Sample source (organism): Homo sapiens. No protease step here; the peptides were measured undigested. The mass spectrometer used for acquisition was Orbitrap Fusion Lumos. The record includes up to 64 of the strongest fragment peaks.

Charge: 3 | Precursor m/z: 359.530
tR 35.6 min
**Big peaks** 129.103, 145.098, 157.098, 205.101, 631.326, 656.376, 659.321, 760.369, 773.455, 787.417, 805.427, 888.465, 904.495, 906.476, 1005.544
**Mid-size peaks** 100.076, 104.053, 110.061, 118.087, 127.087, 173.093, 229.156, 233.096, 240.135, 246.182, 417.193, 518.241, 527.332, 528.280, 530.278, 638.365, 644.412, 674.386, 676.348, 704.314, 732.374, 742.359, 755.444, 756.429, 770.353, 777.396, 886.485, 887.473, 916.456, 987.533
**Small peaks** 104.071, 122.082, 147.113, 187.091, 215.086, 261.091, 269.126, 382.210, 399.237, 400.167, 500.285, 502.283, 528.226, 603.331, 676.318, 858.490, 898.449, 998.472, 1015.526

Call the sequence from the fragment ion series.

From precursor m/z 359.530 and charge 3+, the neutral mass comes to 1075.568 Da.

Start at 19.018 (water plus a proton) and follow the y series from the C-terminus:
y1 118.087: +99.069 = V
y2 246.182: +128.095 = K
y 644.412: +398.230 = unidentified residues
y 773.455: +129.043 = E
y 904.495: +131.040 = M
y 1005.544: +101.049 = T
From the last y ion to the intact peptide (MH+): 71.03 = A

Putting the steps together: ATME(398.230 Da)KV. This is not a full sequence.

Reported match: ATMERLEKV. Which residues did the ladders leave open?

The gap of 398.230 is RLE, calculated 398.228.
Calculated mass 1075.570 Da; observed 1075.568 Da.

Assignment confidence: 0.99
Identified fragments: y1-H2O (100.076), immonium M (104.053), y1 (118.087), a2 (145.098), b2 (173.093), y2-NH3 (229.156), y2 (246.182), int ERL (399.237), int MER (417.193), int TMER (518.241), int RLEK (527.332), int ERLE (528.280), int MERL (530.278), y5 (644.412), y6-H2O (755.444), y6-NH3 (756.429), y6 (773.455), y7-H2O (886.485), y7-NH3 (887.473), y7 (904.495), y8-H2O (987.533), y8 (1005.544)